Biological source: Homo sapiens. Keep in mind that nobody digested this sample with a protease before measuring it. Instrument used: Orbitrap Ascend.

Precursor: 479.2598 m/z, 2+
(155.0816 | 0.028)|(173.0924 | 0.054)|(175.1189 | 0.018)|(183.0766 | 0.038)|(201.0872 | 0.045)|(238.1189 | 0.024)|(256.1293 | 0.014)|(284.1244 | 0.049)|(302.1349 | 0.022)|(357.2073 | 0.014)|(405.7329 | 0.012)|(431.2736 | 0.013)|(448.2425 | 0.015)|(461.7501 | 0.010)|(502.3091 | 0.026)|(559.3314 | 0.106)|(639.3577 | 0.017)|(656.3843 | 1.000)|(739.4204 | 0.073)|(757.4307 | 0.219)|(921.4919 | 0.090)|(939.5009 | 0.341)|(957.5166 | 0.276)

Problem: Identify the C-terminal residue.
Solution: Arginine, written R.

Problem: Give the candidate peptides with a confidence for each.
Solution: EATPGAQKR
Chance of being right: 0.99

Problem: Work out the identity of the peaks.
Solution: internal-PG = 155.08; a2+ = 173.09; y1+ = 175.12; b2-H2O+ = 183.08; b2+ = 201.09; internal-TPG-H2O = 238.12; internal-TPG = 256.13; b3-H2O+ = 284.12; b3+ = 302.13; y8-H2O++ = 405.73; y3+ = 431.27; y4+ = 502.31; y5+ = 559.33; y6-NH3+ = 639.36; y6+ = 656.38; y7-H2O+ = 739.42; y7+ = 757.43; precursor+ = 957.52